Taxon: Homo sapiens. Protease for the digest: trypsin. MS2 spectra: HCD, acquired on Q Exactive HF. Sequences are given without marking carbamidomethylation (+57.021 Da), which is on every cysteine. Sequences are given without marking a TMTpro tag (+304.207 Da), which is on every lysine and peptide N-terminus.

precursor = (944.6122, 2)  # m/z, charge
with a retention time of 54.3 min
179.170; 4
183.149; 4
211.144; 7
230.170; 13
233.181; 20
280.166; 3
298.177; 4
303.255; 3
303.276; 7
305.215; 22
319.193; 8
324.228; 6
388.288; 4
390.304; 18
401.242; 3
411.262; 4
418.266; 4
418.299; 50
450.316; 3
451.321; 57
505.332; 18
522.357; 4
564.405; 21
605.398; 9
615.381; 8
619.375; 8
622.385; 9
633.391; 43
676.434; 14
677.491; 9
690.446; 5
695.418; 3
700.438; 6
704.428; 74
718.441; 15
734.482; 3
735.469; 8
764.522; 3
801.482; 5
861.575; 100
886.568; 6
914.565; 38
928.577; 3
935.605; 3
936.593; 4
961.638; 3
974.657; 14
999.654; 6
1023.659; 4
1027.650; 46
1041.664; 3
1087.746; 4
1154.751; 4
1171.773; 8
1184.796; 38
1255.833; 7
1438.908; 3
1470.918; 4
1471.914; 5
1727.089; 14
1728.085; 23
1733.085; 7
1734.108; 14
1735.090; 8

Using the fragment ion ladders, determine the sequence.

The neutral mass of the precursor (m/z 944.6122, 2+) is 1887.210 Da.

The y ladder begins at 19.018 (water plus a proton) and is read from the C-terminus:
y1 451.321: +432.303 = K(+304.21)
y2 564.405: +113.084 = L/I
y3 677.491: +113.086 = L/I
y4 764.522: +87.031 = S
y5 861.575: +97.053 = P
y6 974.657: +113.082 = L/I
y7 1087.746: +113.089 = L/I
y8 1184.796: +97.050 = P
y9 1255.833: +71.037 = A
y11 1470.918: +215.085 = a gap that may be N + T, or Q + S (this step gives no order)
From: last y ion; to: whole peptide (MH+); difference: 417.30 = L/I with the terminal +304.21

b ions in order from the N-terminus, measured from a proton (1.007):
b1 418.299: +417.292 = L/I with the terminal +304.21
b2 505.332: +87.033 = S
b3 633.391: +128.059 = Q
b4 704.428: +71.037 = A
b5 801.482: +97.054 = P
b6 914.565: +113.083 = L/I
b7 1027.650: +113.085 = L/I

We match the spectrum to LSQAPLLPSLLK, calculated mass 1887.205 Da. Caveat: nothing in these steps tells L from I.

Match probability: 99%
Peak assignments: 451.321 is y1; 564.405 is y2; 677.491 is y3; 764.522 is y4; 861.575 is y5; 974.657 is y6; 1087.746 is y7; 1184.796 is y8; 1255.833 is y9; 1470.918 is y11; 418.299 is b1; 505.332 is b2; 633.391 is b3; 704.428 is b4; 801.482 is b5; 914.565 is b6; 1027.650 is b7; 615.381 is b3-H2O; 390.304 is a1; 605.398 is a3; 676.434 is a4; 886.568 is a6; 999.654 is a7; 935.605 is precursor-H2O++; 183.149 is int(PL-CO); 211.144 is int(PL); 280.166 is int(LPS-H2O); 298.177 is int(LPS); 324.228 is int(PLL); 411.262 is int(LLPS); 305.215 is intact tag; 1471.914 is y11 iso1